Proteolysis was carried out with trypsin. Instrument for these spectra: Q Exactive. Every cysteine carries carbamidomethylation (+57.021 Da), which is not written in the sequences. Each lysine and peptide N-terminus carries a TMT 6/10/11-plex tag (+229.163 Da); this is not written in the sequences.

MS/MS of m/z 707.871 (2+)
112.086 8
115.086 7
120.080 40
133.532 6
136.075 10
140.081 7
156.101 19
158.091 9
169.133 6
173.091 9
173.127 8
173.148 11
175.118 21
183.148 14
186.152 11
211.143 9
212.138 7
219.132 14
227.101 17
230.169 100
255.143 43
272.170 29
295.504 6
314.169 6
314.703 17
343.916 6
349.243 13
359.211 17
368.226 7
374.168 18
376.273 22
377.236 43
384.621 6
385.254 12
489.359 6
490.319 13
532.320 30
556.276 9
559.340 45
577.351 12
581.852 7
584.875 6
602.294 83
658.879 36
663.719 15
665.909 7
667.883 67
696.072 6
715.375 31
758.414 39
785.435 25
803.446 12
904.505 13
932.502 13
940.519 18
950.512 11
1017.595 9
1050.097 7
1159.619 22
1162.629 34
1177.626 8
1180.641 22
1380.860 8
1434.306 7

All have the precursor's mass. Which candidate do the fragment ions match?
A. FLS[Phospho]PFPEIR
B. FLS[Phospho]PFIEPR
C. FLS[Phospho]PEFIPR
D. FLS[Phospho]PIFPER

Option C: FLS[Phospho]PEFIPR. The counts of b and y ions that match are 4 for A, 5 for B, 7 for C and 4 for D.

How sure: confident, 99%
Peak annotations: 112.09 = R-NH3 immonium; 120.08 = F immonium; 158.09 = y1-NH3+; 175.12 = y1+; 230.17 = cleaved tag; 255.14 = y2-NH3+; 272.17 = y2+; 349.24 = a1+; 368.23 = y3-NH3+; 374.17 = internal PEF; 377.24 = b1+; 385.25 = y3+; 490.32 = b2+; 532.32 = y4+; 559.34 = b3-H3PO4+; 658.88 = prec-H3PO4++; 758.41 = y6+; 785.44 = b5-H3PO4+; 932.50 = b6-H3PO4+; 940.52 = y8-H3PO4+